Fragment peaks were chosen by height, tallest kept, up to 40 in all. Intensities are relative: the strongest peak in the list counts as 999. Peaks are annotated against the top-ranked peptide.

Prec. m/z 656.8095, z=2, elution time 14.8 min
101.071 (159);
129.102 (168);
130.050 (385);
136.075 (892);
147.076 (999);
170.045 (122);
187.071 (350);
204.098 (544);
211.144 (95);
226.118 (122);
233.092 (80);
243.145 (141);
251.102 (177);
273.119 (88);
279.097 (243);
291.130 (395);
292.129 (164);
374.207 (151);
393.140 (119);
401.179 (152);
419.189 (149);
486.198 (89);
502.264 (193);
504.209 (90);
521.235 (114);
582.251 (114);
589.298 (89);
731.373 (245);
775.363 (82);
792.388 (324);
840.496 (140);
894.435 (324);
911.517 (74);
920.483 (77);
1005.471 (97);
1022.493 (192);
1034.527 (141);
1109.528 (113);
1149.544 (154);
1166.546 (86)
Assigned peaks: y1 +Q 147.08, y2 +G 204.10, y3 +S 291.13, y4 +Q 419.19, y5 +Y 582.25, y7 +PL 792.39, y8 +K 920.48, y9 +N 1034.53, y10 +D 1149.54, b2 +YD 279.10, b3 +N 393.14, b4 +K 521.24, b6 +PL 731.37, b7 +Y 894.44, b8 +Q 1022.49, b9 +S 1109.53, b10 +G 1166.55, y1-NH3 130.05, y2-NH3 187.07, y3-H2O 273.12, y4-H2O 401.18, y7-NH3 775.36, b4-NH3 504.21, b8-NH3 1005.47, a2 251.10, internal PL 211.14, internal NK 243.15, internal YQ 292.13, internal PLY 374.21, internal PLYQ 502.26, internal PLYQS 589.30, imm. Q 101.07, imm. Y 136.08
Match: YDNKPLYQSGQ
Est. probability: 90%
Not ruled out: n/a
Modifications: none
Matched intensity: 91%
Bond coverage: 9 of 10
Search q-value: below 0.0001
Species: Akkermansia muciniphila
Residues whose order the peaks leave open: P5-L6

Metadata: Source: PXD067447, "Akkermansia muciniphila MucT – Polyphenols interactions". The sample is from Akkermansia muciniphila ATCC BAA-835. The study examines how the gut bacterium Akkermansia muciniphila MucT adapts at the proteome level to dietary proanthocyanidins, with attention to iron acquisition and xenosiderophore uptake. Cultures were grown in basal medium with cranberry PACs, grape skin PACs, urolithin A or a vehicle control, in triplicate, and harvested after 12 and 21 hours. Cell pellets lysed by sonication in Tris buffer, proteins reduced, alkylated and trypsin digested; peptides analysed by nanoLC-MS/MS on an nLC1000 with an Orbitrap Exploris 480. The proteins underwent trypsin digestion. Mass spectrometer: Orbitrap Exploris 480. Fragmentation method: HCD.